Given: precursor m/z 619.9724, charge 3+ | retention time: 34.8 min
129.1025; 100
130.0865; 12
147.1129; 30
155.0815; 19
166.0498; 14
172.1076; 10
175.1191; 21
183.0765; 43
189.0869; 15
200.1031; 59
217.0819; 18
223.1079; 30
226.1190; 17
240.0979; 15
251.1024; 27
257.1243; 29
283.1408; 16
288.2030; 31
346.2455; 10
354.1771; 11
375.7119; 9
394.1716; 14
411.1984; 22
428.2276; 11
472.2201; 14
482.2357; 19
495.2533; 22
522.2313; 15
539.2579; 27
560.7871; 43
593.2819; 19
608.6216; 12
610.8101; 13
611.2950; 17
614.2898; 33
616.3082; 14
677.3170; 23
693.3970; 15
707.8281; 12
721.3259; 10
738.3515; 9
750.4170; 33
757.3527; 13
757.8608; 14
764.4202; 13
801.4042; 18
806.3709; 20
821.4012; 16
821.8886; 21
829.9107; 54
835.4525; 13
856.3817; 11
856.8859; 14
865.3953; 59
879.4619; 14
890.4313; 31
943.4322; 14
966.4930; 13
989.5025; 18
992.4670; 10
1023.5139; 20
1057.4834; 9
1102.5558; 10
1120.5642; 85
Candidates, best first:
#1 AQGPQQQPGSEGPSYAKK (prob. 99%)
Precursor mass error: -3.4 ppm; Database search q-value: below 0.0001; Species: Homo sapiens; Residues whose order the peaks leave open: A1-Q2, P13-Y15, A16-K17
Assigned peaks: y1-H2O at 129.10; y1-NH3 at 130.09; y1 at 147.11; int GP at 155.08; a2 at 172.11; b2-NH3 at 183.08; int SE-CO at 189.09; b2 at 200.10; int SE at 217.08; int SY-CO at 223.11; int PQ at 226.12; b3-NH3 at 240.10; int SY at 251.10; b3 at 257.12; int QGP at 283.14; y3 at 346.25; b4 at 354.18; y7++ at 375.71; int QGPQ at 411.20; b5 at 482.24; y11++ at 560.79; y12-NH3++ at 616.31; y6 at 693.40; b7-NH3 at 721.33; b7 at 738.35; y7 at 750.42; y15++ at 801.40; y16-NH3++ at 821.40; y16++ at 829.91; y8 at 879.46; y9 at 966.49; y10 at 1023.51; y11-H2O at 1102.56; y11 at 1120.56

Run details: The study covers Homo sapiens and Mus musculus. Peptides were produced with trypsin as the protease. Which instrument? Q Exactive.